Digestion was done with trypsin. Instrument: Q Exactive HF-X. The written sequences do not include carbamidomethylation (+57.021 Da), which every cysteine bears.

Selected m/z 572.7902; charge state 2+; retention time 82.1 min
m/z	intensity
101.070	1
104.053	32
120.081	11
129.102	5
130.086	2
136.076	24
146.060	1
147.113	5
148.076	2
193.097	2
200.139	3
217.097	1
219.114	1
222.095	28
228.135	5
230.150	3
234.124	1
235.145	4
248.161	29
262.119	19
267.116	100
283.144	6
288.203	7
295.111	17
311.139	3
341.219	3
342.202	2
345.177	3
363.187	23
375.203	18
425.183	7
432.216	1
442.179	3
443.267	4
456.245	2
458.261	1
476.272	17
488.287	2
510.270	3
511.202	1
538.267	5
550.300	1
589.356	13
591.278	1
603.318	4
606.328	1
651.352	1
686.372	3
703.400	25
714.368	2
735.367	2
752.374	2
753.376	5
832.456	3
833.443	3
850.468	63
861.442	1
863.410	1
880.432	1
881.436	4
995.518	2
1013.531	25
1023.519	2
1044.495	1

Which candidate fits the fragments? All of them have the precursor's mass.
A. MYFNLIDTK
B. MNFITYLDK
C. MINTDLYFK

Answer: A
b and y ions that find a matching peak: 10 for A, 2 for B and 2 for C.

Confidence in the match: confident
Interpreted peaks:
104.053,imm M
120.081,imm F
129.102,y1-H2O
130.086,y1-NH3
136.076,imm Y
147.113,y1
200.139,int NL-CO
228.135,int NL
230.150,y2-H2O
234.124,int FN-CO
248.161,y2
262.119,int FN
267.116,a2
283.144,int YF-CO
295.111,b2
311.139,int YF
341.219,int NLI
342.202,int LID
345.177,y3-H2O
363.187,y3
375.203,int FNL
425.183,int YFN
442.179,b3
456.245,int NLID
458.261,y4-H2O
476.272,y4
488.287,int FNLI
538.267,int YFNL
589.356,y5
686.372,y6-NH3
703.400,y6
832.456,y7-H2O
833.443,y7-NH3
850.468,y7
995.518,y8-H2O
1013.531,y8